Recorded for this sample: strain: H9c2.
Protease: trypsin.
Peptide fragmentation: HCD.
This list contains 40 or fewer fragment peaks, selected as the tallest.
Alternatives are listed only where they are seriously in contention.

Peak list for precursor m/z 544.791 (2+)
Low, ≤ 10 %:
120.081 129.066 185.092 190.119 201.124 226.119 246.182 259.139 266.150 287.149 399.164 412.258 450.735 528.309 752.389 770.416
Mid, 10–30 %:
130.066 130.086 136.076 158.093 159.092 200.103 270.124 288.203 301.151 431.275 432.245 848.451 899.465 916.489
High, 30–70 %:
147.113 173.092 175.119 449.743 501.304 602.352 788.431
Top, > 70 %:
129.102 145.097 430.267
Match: TAQWTAPSVK
Match probability: 99%
Modified residues: none; Chemical formula: C49H77N13O15; Explained intensity: 74%; Backbone bonds with an ion: 7 of 9; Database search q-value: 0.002; Residues whose order the peaks leave open: T1-A2, P7-S8
Fragment ions:
ion	m/z
y1	147.113
y2	246.182
y4	430.267
y5	501.304
y6	602.352
y7	788.431
y8	916.489
b2	173.092
b3	301.151
y1-H2O	129.102
y1-NH3	130.086
y4-H2O	412.258
y7-H2O	770.416
y8-NH3	899.465
y8-H2O²⁺	449.743
a2	145.097
internal PS	185.092
internal AQ	200.103
immonium W	159.092